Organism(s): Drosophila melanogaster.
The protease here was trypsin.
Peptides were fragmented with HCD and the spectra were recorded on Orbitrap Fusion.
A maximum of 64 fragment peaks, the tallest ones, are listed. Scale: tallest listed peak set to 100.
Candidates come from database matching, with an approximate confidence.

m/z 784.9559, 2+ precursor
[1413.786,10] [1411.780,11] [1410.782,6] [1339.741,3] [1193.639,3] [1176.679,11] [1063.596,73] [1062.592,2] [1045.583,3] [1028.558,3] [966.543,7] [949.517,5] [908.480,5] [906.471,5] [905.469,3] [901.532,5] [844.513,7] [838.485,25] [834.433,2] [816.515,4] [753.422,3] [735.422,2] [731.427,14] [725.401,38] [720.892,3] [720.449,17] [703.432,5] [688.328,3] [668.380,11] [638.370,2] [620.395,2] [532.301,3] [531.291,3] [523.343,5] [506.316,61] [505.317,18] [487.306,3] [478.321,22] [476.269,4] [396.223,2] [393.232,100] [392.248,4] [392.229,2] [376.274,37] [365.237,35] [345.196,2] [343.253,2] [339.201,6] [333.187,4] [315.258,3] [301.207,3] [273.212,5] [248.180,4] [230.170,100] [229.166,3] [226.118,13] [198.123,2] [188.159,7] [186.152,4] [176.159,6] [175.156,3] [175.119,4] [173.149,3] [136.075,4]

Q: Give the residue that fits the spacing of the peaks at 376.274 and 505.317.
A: A difference of 129.043 is observed; it matches glutamate (E), residue mass 129.043.

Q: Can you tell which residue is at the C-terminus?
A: K, lysine.

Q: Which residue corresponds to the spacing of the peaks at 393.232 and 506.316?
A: Peak-to-peak difference 113.084; matches leucine or isoleucine (L/I), residue mass 113.084.

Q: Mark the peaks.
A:
376.274  y1
505.317  y2
668.380  y3
725.401  y4
838.485  y5
966.543  y6
1063.596  y7
532.301  y7++
1176.679  y8
393.232  b1
506.316  b2
731.427  b4
844.513  b5
901.532  b6
1193.639  b8
487.306  y2-H2O
949.517  y6-NH3
1045.583  y7-H2O
365.237  a1
478.321  a2
703.432  a4
816.515  a5
198.123  int. PQ-CO
226.118  int. PQ
339.201  int. LPQ
396.223  int. PQLG
688.328  int. PQLGYE
136.075  imm Y
230.170  tag ion

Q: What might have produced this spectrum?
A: [+229.1629]-YLPQLGYEK[+229.1629]
Confidence: secure, 99%
Next best: none

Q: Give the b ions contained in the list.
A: b1, b2, b4, b5, b6 and b8.

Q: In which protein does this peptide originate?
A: Tyrosine--tRNA ligase (TyrRS, Q9VV60), residues 197 to 205.